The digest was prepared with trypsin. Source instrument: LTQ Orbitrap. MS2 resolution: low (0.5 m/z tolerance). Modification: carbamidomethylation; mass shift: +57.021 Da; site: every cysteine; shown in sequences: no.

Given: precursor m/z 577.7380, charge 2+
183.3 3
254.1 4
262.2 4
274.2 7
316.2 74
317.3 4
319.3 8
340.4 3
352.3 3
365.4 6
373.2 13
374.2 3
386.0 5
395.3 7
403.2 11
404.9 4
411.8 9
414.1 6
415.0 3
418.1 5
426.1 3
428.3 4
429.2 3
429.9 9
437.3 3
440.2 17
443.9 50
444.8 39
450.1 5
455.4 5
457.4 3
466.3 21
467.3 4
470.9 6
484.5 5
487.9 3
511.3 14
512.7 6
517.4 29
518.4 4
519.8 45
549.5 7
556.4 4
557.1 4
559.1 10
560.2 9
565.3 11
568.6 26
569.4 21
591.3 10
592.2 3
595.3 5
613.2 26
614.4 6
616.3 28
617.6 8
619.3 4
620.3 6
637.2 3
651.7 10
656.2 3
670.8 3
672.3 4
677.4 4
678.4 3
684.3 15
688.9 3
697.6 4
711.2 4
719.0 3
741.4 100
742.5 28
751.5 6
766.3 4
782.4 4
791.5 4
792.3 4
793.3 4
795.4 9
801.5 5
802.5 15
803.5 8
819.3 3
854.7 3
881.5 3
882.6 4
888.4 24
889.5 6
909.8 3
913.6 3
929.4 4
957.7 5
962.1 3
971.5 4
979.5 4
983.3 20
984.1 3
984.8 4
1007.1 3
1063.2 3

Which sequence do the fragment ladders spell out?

The 2+ precursor ion, m/z 577.7380, has neutral mass 1153.461 Da.

y series, read from the C-terminus, starting from water plus a proton (19.018):
y2 262.2: +243.2 = a gap that fits D + K/Q, or E + N, or G + W, or R + S (order open)
y3 319.3: +57.1 = G
y4 466.3: +147.0 = F
y5 613.2: +146.9 = a mass that would fit F, or M(+15.99)
y6 684.3: +71.1 = A
y7 741.4: +57.1 = G
y8 888.4: +147.0 = F
Remaining mass between the last y ion and MH+: 266.1 = a gap that fits E + H (order open)

What the steps support is <gap 266.1>FGA<gap 146.9>FG<gap 243.2>; they leave the rest open.

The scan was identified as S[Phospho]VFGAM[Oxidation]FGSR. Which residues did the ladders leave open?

266.1: S[Phospho]V, 266.067 by calculation
146.9: M[Oxidation], 147.035 by calculation
243.2: SR, 243.133 by calculation
Whole peptide: calculated 1153.463 Da, measured 1153.461.

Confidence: 99%
Annotated peaks:
| m/z | ion |
|---|---|
| 262.2 | y2 |
| 319.3 | y3 |
| 466.3 | y4 |
| 613.2 | y5 |
| 684.3 | y6 |
| 741.4 | y7 |
| 888.4 | y8 |
| 414.1 | b3 |
| 595.3 | y5-H2O |
| 316.2 | b3-H3PO4 |
| 373.2 | b4-H3PO4 |
| 591.3 | b6-H3PO4 |
| 795.4 | b8-H3PO4 |
| 568.6 | prec-H2O^2 |
| 374.2 | b4-H3PO4 M+1 |
| 467.3 | y4 M+1 |
| 592.2 | b6-H3PO4 M+1 |
| 614.4 | y5 M+1 |
| 742.5 | y7 M+1 |
| 889.5 | y8 M+1 |